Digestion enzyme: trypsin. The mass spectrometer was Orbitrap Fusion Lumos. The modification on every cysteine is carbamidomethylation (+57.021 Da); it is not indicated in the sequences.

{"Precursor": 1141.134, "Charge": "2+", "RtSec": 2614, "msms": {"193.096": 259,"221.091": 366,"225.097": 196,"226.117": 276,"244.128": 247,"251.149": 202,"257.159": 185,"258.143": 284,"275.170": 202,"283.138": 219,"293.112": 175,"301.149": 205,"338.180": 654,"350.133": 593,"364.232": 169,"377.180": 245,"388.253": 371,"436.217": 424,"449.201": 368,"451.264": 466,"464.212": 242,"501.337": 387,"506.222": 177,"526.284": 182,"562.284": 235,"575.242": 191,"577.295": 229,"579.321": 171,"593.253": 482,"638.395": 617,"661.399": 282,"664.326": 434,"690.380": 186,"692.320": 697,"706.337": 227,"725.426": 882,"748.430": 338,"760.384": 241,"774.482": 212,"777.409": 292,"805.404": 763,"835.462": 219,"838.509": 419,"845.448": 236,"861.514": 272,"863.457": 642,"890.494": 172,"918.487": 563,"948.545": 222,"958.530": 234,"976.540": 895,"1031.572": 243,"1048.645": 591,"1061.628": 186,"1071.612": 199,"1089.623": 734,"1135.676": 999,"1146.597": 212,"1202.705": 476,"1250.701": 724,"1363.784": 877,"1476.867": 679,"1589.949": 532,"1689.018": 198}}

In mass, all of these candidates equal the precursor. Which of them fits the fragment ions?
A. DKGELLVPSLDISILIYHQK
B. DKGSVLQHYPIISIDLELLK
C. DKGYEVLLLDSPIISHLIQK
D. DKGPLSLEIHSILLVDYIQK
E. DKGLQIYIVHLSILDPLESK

C, DKGYEVLLLDSPIISHLIQK. In terms of matched b and y ions, the counts are 3 for A, 3 for B, 22 for C, 4 for D and 2 for E.

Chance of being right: 99%
Fragment ions:
275.170  y(2)
388.253  y(3)
501.337  y(4)
638.395  y(5)
725.426  y(6)
838.509  y(7)
1048.645  y(9)
1135.676  y(10)
1250.701  y(11)
1363.784  y(12)
1476.867  y(13)
1589.949  y(14)
1689.018  y(15)
244.128  b(2)
301.149  b(3)
464.212  b(4)
593.253  b(5)
692.320  b(6)
805.404  b(7)
918.487  b(8)
1031.572  b(9)
1146.597  b(10)
257.159  y(2)-H2O
258.143  y(2)-NH3
226.117  b(2)-H2O
283.138  b(3)-H2O
575.242  b(5)-H2O
436.217  a(4)
664.326  a(6)
777.409  a(7)
890.494  a(8)
193.096  int(GY-CO)
221.091  int(GY)
225.097  int(SH)
251.149  int(HL)
293.112  int(YE)
338.180  int(ISH)
350.133  int(GYE)
364.232  int(HLI)
449.201  int(GYEV)
451.264  int(IISH)
661.399  int(PIISHL)